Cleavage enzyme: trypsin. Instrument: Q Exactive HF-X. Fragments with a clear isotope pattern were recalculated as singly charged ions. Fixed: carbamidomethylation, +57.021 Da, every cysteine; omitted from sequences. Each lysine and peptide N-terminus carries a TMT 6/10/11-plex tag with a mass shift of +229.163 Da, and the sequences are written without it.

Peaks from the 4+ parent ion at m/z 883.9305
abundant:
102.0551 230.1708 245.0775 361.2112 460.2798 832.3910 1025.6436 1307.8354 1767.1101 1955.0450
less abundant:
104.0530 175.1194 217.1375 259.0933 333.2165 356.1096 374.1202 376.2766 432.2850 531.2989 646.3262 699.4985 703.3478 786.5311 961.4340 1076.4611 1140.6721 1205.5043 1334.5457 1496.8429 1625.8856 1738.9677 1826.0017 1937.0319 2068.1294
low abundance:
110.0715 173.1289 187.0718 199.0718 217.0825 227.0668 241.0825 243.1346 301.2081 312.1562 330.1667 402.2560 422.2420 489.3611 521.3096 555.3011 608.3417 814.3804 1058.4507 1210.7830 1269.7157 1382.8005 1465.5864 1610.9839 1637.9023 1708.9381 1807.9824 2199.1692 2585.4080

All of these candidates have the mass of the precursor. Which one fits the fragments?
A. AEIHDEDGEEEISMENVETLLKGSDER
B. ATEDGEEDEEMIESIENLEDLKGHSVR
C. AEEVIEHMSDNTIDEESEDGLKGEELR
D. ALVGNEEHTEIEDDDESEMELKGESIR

B: ATEDGEEDEEMIESIENLEDLKGHSVR.

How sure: 99%
Fragment ions:
m/z 230.1708: intact tag
m/z 1025.6436: y7+
m/z 1955.0450: y15+
m/z 832.3910: b6+
m/z 102.0551: immonium E
m/z 245.0775: ED internal
m/z 1826.0017: y14+
m/z 646.3262: b4+
m/z 1076.4611: b8+
m/z 1625.8856: y12+
m/z 961.4340: b7+
m/z 1334.5457: b10+
m/z 2068.1294: y16+
m/z 175.1194: y1+
m/z 1496.8429: y11+
m/z 703.3478: b5+
m/z 1937.0319: y15-H2O+
m/z 531.2989: b3+
m/z 1205.5043: b9+
m/z 104.0530: immonium M
m/z 259.0933: EE internal
m/z 374.1202: EED internal
m/z 1738.9677: y13+
m/z 1140.6721: y8+
m/z 356.1096: EED-H2O internal
m/z 227.0668: ED-H2O internal
m/z 241.0825: EE-H2O internal
m/z 2199.1692: y17+
m/z 1269.7157: y9+
m/z 217.0825: ES internal
m/z 555.3011: y5+
m/z 243.1346: IE internal
m/z 402.2560: b2+
m/z 312.1562: IES-H2O internal
m/z 301.2081: b1+
m/z 1465.5864: b11+
m/z 1382.8005: y10+
m/z 187.0718: GE internal
m/z 199.0718: ES-H2O internal
m/z 330.1667: IES internal
m/z 110.0715: immonium H
m/z 1058.4507: b8-H2O+
m/z 814.3804: b6-H2O+
m/z 1807.9824: y14-H2O+